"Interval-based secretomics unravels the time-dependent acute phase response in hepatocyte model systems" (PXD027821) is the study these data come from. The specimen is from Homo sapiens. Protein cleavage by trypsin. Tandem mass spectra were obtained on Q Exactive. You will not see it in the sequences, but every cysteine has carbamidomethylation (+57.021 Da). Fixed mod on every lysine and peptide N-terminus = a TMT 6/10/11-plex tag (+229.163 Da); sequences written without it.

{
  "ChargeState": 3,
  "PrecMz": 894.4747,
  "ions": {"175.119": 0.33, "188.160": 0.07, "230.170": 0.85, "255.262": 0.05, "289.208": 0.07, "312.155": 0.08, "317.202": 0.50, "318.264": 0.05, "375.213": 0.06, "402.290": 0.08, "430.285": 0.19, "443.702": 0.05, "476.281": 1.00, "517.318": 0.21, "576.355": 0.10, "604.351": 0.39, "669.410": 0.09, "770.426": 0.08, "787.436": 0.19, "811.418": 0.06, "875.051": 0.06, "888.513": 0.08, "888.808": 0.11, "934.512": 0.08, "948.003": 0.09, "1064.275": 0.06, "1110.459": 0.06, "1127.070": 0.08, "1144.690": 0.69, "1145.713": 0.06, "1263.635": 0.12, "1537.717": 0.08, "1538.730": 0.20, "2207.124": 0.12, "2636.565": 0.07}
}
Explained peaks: 175.119 y(1), 476.281 y(4), 787.436 y(7), 1144.690 y(8), 317.202 b(1), 430.285 b(2), 517.318 b(3), 604.351 b(4), 1537.717 b(13), 948.003 b(14)^2, 770.426 b(6)-18, 289.208 a(1), 402.290 a(2), 576.355 a(4), 888.808 parent-17^3, 312.155 PVD internal, 669.410 DKPV internal, 230.170 whole tag
Peptide: SISSPSVSSETMDKPVDLSTR 0.90
Calculated mass: 2680.3995 Da | Precursor mass error: +1.0 ppm | Explained intensity: 80% | Bonds covered: 8 of 20 | Protein's organism: Homo sapiens | Residues the ladder does not order: P5-D13, P15-D17, L18-T20